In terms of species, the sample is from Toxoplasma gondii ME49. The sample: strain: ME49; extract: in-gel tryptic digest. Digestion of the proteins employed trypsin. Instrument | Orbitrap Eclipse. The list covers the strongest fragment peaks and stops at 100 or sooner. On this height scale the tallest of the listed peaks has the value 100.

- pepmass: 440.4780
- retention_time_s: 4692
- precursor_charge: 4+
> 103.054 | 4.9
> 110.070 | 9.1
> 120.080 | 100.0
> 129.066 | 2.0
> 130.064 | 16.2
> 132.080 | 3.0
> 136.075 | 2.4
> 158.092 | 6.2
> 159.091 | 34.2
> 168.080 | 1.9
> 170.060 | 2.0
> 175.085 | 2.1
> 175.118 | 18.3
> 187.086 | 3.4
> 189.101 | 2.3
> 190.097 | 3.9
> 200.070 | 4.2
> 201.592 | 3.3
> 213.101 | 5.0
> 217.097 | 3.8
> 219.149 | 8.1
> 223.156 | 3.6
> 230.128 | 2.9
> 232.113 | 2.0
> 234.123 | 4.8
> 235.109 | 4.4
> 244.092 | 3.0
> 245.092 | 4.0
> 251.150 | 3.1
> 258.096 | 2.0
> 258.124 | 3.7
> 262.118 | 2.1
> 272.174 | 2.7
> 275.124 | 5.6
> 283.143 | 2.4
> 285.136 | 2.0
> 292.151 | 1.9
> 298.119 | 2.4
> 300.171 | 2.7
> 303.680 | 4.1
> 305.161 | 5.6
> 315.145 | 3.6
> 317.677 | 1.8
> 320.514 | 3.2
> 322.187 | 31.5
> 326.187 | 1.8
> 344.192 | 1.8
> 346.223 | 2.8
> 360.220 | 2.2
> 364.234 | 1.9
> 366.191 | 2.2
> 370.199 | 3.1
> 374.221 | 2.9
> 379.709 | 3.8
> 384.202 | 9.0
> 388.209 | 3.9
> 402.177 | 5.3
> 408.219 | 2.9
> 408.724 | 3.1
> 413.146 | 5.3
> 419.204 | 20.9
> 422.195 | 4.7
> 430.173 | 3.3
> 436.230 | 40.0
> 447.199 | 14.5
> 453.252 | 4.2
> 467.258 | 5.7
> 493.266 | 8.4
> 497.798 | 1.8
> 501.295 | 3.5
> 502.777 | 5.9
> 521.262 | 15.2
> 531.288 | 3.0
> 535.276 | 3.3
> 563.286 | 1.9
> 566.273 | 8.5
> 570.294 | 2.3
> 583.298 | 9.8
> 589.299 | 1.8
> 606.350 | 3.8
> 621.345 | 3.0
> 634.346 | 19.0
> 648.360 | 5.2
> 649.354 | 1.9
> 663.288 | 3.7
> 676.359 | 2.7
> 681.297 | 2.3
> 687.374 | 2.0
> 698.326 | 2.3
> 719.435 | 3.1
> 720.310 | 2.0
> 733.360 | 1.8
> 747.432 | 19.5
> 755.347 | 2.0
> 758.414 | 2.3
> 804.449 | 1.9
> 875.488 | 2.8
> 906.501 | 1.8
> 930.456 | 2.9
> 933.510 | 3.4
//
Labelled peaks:
175.118 y1 +R
322.187 y2 +F
436.230 y3 +N
583.298 y4 +F
292.151 y4++
698.326 y5 +D
755.347 y6 +G
384.202 b3 +VFH
521.262 b4 +H
634.346 b5 +I
317.677 b5++
747.432 b6 +L
374.221 b6++
933.510 b7 +W
467.258 b7++
502.777 b8++ +A
531.288 b9++ +G
158.092 y1-NH3
305.161 y2-NH3
419.204 y3-NH3
566.273 y4-NH3
681.297 y5-NH3
366.191 b3-H2O
219.149 a2
493.266 a4
606.350 a5
719.435 a6
129.066 internal AG
223.156 internal HI-CO
230.128 internal WA-CO
234.123 internal FN-CO
244.092 internal AGD
251.150 internal HI
258.124 internal WA
262.118 internal FN
272.174 internal LW-CO
275.124 internal HH
285.136 internal FH
300.171 internal LW
315.145 internal WAG
364.234 internal HIL
388.209 internal HHI
422.195 internal FHH
430.173 internal WAGD
501.295 internal HHIL
535.276 internal FHHI
110.070 H immonium
120.080 F immonium
159.091 W immonium
Best match: VFHHILWAGDFNFR
Conf.: 0.99
PTMs: none
Molecular formula: C86H115N23O18
Precursor error: +2.2 ppm
Cleavages seen: 11 of 13
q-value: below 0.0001
From protein: Endonuclease/exonuclease/phosphatase family protein (TGME49_293190, A0A125YFF2)
Measured neutral mass: 1757.883 Da
Order not shown by the fragments: V1-H3